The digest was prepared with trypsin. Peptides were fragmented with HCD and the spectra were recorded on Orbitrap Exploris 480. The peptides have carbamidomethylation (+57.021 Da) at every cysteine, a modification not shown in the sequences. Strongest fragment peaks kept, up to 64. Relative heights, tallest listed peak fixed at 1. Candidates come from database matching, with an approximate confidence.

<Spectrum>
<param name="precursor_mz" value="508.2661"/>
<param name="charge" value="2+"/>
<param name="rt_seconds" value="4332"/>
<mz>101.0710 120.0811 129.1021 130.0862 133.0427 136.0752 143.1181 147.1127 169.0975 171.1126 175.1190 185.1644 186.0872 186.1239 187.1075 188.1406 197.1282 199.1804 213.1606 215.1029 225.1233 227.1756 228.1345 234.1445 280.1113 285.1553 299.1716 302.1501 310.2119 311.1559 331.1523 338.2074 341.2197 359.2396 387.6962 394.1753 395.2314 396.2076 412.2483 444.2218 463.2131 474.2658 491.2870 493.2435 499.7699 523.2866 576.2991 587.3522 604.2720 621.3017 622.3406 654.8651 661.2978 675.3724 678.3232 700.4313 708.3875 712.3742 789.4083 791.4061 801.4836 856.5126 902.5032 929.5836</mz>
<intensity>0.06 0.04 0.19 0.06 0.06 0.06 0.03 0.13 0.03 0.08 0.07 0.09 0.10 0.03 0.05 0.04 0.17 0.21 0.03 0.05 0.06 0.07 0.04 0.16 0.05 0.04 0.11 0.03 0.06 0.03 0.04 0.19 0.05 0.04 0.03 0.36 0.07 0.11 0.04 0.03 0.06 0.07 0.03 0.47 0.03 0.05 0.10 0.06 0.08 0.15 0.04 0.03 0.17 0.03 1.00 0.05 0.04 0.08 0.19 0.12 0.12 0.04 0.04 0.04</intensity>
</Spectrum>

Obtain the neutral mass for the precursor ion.
The neutral mass is 1014.518 Da, from (m/z − 1.00728) × 2.

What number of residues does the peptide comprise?
9 residues.

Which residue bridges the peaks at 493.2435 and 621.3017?
The residue mass of glutamine (Q) is 128.0586, which matches the gap of 128.0582.

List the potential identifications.
[Gln->pyro-Glu]-QLLGQVCSK (prob. 99%)

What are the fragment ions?
147.1127,y1
234.1445,y2
394.1753,y3
493.2435,y4
621.3017,y5
311.1559,y5 2+
678.3232,y6
791.4061,y7
396.2076,y7 2+
225.1233,b2
338.2074,b3
395.2314,b4
523.2866,b5
129.1021,y1-H2O
130.0862,y1-NH3
604.2720,y5-NH3
302.1501,y5-H2O 2+
661.2978,y6-NH3
331.1523,y6-NH3 2+
387.6962,y7-NH3 2+
197.1282,a2
310.2119,a3
143.1181,int LG-CO
171.1126,int LG
186.0872,int GQ
228.1345,int QV
285.1553,int GQV
299.1716,int LGQ
101.0710,imm(Q)
133.0427,imm(C(cam))
Probably mixed in: IINVLGSDGK, 2+, precursor 508.29. Ions: b2 227.1756, b3 341.2197, y5 463.2131, y6 576.2991, y8 789.4083